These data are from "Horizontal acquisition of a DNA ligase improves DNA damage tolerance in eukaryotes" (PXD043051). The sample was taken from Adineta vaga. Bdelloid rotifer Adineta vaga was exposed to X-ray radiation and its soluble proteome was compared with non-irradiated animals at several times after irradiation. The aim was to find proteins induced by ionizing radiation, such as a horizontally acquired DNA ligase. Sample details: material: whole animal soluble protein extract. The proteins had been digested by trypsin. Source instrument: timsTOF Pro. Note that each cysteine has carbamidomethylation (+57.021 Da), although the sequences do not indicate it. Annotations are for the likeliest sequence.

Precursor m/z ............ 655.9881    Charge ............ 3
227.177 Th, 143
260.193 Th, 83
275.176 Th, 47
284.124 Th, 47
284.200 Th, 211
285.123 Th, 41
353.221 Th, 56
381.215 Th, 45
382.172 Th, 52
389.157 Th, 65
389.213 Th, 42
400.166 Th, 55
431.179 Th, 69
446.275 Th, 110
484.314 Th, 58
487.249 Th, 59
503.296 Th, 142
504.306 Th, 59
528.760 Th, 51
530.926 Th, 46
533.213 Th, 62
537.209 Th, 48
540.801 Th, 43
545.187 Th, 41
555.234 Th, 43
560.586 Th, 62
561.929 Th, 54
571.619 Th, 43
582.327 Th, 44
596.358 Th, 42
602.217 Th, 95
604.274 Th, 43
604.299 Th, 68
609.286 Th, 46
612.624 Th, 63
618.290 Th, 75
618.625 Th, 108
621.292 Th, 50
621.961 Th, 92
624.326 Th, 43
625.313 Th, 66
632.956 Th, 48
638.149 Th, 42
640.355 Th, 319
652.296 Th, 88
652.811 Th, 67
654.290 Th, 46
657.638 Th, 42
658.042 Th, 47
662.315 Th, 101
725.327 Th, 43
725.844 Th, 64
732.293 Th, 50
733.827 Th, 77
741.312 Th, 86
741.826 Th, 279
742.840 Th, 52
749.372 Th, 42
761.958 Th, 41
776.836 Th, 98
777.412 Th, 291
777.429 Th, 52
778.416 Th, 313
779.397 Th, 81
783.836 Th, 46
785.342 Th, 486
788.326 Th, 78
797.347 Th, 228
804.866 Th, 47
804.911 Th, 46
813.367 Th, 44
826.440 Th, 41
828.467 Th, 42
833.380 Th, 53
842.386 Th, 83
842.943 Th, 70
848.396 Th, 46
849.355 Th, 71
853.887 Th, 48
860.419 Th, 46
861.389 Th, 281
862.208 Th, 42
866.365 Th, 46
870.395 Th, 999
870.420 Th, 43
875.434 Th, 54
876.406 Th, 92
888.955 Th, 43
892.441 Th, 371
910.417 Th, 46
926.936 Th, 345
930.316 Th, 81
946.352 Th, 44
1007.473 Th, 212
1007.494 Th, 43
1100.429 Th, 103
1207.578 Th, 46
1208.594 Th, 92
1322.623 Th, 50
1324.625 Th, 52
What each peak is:
ion	m/z
y2 +IK	260.193
y3 +W	446.275
y4 +G	503.296
y5 +H	640.355
y6 +H	777.412
y6++	389.213
y7 +N(deam)	892.441
y8 +D	1007.473
y10 +SL	1207.578
y10++	604.299
y11 +D	1322.623
y12++ +C	741.826
y13++ +S	785.342
y15++ +GL	870.395
y16++ +I	926.936
y16+++	618.290
b2 +LI	227.177
b3 +G	284.200
b5 +LS	484.314
b15++	853.887
b16++ +I	910.417
y11-H2O++	652.811
y13-NH3++	776.836
y14-NH3++	833.380
y15-H2O++	861.389
int DSLD	431.179
y16+++ 13C	618.625
Match: LIGLSCDSLDN(deam)HHGWIK
Confidence in the match: moderate
Next best: LIGLSCDSIDN(deam)HHGWIK [very weak]